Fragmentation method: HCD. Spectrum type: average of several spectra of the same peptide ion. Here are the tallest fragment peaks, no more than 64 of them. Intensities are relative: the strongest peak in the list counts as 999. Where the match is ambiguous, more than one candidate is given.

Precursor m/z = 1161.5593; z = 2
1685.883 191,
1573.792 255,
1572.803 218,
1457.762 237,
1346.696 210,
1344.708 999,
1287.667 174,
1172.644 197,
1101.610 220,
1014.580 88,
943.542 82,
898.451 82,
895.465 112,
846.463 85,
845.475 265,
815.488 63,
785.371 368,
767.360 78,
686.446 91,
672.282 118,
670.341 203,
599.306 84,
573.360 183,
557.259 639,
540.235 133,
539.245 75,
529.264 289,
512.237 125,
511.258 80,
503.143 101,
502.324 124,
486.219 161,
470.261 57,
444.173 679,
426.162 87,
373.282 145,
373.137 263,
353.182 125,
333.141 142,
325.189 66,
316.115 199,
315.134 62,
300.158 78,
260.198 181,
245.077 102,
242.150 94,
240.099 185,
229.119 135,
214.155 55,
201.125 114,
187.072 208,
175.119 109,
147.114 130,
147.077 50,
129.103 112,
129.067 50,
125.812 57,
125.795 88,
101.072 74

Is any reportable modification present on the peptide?
Yes. Present: phosphorylation on D7.

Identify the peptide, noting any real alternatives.
ADEQILD(ph)IGDASAQELAEILK - 0.99

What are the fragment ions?
101.07 is Q immonium, 129.10 is y1-H2O, 147.11 is y1, 187.07 is b2, 214.16 is internal QI-CO, 242.15 is internal QI, 245.08 is internal DE, 260.20 is y2, 316.12 is b3, 373.14 is internal DEQ, 373.28 is y3, 426.16 is b4-H2O, 444.17 is b4, 486.22 is internal DEQI, 502.32 is y4, 529.26 is a5, 539.25 is b5-H2O, 540.24 is b5-NH3, 557.26 is b5, 573.36 is y5, 670.34 is b6, 686.45 is y6, 815.49 is y7, 943.54 is y8, 1014.58 is y9, 1101.61 is y10, 1172.64 is y11, 1287.67 is y12, 1344.71 is y13, 1457.76 is y14

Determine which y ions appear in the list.
y1, y2, y3, y4, y5, y6, y7, y8, y9, y10, y11, y12, y13 and y14.